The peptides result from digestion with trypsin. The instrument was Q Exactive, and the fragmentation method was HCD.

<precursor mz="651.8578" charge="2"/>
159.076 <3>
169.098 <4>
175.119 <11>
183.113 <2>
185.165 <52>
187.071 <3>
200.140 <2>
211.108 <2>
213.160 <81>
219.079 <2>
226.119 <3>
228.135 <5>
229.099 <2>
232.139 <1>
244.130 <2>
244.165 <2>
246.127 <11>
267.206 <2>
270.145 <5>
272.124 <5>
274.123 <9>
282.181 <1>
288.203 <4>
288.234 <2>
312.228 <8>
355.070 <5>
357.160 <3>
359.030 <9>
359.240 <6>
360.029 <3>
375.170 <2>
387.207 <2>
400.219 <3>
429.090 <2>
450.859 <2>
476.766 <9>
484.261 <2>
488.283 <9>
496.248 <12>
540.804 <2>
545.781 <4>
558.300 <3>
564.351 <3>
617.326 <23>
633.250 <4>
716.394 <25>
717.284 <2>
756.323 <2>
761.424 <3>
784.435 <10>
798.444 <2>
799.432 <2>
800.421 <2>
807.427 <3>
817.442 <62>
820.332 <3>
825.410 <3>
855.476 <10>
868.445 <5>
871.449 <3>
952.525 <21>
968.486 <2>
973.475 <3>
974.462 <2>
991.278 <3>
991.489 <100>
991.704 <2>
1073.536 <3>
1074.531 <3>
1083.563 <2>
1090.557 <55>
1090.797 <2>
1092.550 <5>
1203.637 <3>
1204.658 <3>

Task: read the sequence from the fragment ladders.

Precursor m/z = 651.8578, charge = 2+, neutral mass = 1301.701 Da.

y series, read from the C-terminus, beginning at water plus a proton (19.018):
y1 175.119: +156.101 = R
y2 288.203: +113.084 = L/I
y3 359.240: +71.037 = A
y4 488.283: +129.043 = E
y5 617.326: +129.043 = E
y6 716.394: +99.068 = V
y7 817.442: +101.048 = T
y? 991.489: +174.047 = possibly S + S
y? 1090.557: +99.068 = V
y? 1203.637: +113.080 = L/I
Whole peptide (MH+) minus the last y ion: 99.07 = V

Stepping through the b ions from the N-terminus, beginning from a proton (1.007):
b2 213.160: +212.153 = perhaps L/I + V (order unknown)
b3 312.228: +99.068 = V

What the steps support is VLV<174.047>TVEEALR; they leave the rest open. Read L as L or I.

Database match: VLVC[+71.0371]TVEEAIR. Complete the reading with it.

- C[+71.0371]: calculated 174.046, observed 174.047
Total: 1301.701 Da calculated, 1301.701 Da from the precursor.

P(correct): 0.90
Peak annotations:
- y1, 175.119
- y2, 288.203
- y3, 359.240
- y4, 488.283
- y5, 617.326
- y6, 716.394
- y7, 817.442
- y8, 991.489
- y8 2+, 496.248
- y9, 1090.557
- y9 2+, 545.781
- y10, 1203.637
- b2, 213.160
- b3, 312.228
- y7-H2O, 799.432
- y7-NH3, 800.421
- y7-H2O 2+, 400.219
- y8-H2O, 973.475
- y8-NH3, 974.462
- y9-NH3, 1073.536
- a2, 185.165
- int(VC[+71.0371]-CO), 246.127
- int(VC[+71.0371]), 274.123
- int(VC[+71.0371]T-H2O), 357.160
- int(VC[+71.0371]T), 375.170
- int(LVC[+71.0371]), 387.207
- y9-NH3 isotope, 1074.531